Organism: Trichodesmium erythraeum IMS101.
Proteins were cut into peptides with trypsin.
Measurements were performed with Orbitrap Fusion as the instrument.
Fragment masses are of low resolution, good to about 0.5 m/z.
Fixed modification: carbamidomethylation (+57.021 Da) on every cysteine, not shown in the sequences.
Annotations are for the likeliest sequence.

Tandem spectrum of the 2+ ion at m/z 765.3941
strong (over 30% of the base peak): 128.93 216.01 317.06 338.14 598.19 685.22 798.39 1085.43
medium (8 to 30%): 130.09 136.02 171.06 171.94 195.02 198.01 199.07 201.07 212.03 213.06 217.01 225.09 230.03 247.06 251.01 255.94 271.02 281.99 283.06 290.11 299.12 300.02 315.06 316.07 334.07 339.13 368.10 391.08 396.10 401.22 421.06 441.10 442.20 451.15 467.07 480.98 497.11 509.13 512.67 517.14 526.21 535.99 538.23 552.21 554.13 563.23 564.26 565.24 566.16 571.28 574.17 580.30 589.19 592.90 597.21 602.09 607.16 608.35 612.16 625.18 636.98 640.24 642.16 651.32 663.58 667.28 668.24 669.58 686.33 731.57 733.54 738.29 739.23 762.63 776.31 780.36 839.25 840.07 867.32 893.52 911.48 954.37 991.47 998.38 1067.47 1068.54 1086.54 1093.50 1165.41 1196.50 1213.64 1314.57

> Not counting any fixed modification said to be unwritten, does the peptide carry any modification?
No, none.

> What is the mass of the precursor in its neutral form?
Subtract 1.00728 from the m/z and multiply the result by 2: 1528.774 Da.

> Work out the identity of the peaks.
y_2	247.06
y_5	598.19
y_6	685.22
y_7	798.39
y_8	911.48
y_9	998.38
y_10	1085.43
y_11	1213.64
y_12	1314.57
b_2	216.01
b_3	317.06
y_6-H2O	667.28
y_7-H2O	780.36
y_10-H2O	1067.47
y_11-NH3	1196.50
b_2-H2O	198.01
b_3-H2O	299.12
b_6-NH3	602.09
y_6 M+1	686.33
y_10 M+1	1086.54

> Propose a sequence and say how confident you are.
TNTQSSLLSHLTDL
Certainty: firm

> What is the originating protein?
Pentapeptide repeat (Tery_4112, Q10XA4), residues 265 to 278.